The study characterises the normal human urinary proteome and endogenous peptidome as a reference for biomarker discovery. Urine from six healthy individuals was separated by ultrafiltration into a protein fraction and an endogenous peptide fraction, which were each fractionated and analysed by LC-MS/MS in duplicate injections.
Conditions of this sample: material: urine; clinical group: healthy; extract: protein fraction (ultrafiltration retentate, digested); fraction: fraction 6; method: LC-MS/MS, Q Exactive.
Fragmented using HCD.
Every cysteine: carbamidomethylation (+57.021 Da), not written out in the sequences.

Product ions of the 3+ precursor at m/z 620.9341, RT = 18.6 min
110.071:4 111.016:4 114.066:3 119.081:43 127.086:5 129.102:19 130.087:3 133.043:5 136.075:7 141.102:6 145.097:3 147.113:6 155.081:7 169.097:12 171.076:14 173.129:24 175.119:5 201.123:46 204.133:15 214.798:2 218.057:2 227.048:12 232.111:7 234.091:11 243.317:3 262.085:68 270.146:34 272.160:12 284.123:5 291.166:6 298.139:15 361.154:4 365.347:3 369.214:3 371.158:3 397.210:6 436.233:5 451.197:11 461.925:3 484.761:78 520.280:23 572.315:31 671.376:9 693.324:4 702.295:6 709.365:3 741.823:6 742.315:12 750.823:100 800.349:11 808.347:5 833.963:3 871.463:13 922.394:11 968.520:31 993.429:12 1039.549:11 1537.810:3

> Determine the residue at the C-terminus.
Lysine (K)

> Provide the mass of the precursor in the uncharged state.
Neutral mass = 3 × (m/z − 1.00728) = 1859.780 Da.

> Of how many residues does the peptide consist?
It has 17 residues.

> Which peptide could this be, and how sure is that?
{"TCVPGESHANDLECSGK": "firm"}

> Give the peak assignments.
y14 2+ 750.823; b2 262.085; y1-H2O 129.102; y2 204.133; y9 993.429; y14-NH3 2+ 742.315; y4 451.197; y8 922.394; a2 234.091; y13 2+ 702.295; y3 291.166; y1 147.113; y14-H2O 2+ 741.823; y7 808.347; internal-PGE 284.123; imm. C(cam) 133.043; imm. H 110.071; b3 361.154; y6 693.324; internal-PGES 371.158; y1-NH3 130.087

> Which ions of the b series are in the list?
b2 and b3.

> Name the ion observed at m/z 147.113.
You are looking at y1 at m/z 147.113, which corresponds to the last residue (K), charge 1+.

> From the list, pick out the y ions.
y1, y2, y3, y4, y6, y7, y8, y9, y13 and y14.

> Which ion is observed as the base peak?
The peak at m/z 750.823 belongs to y14 2+, i.e. the last 14 residues (PGESHANDLECSGK), charge 2+.